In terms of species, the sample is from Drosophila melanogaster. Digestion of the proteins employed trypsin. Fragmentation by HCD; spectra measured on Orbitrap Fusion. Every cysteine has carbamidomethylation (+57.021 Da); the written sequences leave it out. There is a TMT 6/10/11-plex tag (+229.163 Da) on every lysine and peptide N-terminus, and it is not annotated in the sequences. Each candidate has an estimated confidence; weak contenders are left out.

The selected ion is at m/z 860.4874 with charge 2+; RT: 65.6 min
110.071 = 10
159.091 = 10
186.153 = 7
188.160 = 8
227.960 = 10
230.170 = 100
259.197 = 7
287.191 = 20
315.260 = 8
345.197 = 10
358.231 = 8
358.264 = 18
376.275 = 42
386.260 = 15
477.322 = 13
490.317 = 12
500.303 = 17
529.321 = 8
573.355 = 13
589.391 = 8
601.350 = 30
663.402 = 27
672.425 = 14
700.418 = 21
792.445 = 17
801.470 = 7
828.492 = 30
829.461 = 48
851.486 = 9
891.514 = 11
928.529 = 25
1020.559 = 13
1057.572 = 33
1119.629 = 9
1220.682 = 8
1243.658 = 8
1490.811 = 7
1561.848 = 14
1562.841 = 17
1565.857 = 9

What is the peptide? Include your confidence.
GVNTVEVEWTK [secure]

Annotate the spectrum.
230.170 intact tag
829.461 b(6)+
376.275 y(1)+
1057.572 b(8)+
601.350 b(4)+
663.402 y(3)+
928.529 b(7)+
700.418 b(5)+
287.191 b(1)+
358.264 a(2)+
792.445 y(4)+
500.303 b(3)+
386.260 b(2)+
672.425 a(5)+
1020.559 y(6)+
573.355 a(4)+
477.322 y(2)+
891.514 y(5)+
159.091 W immonium
1119.629 y(7)+
851.486 precursor-H2O++
1243.658 b(9)+
1220.682 y(8)+
801.470 a(6)+
259.197 a(1)+

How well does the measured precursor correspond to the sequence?
Computed m/z 860.4877, giving -0.4 ppm error.

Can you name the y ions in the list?
y1, y2, y3, y4, y5, y6, y7 and y8.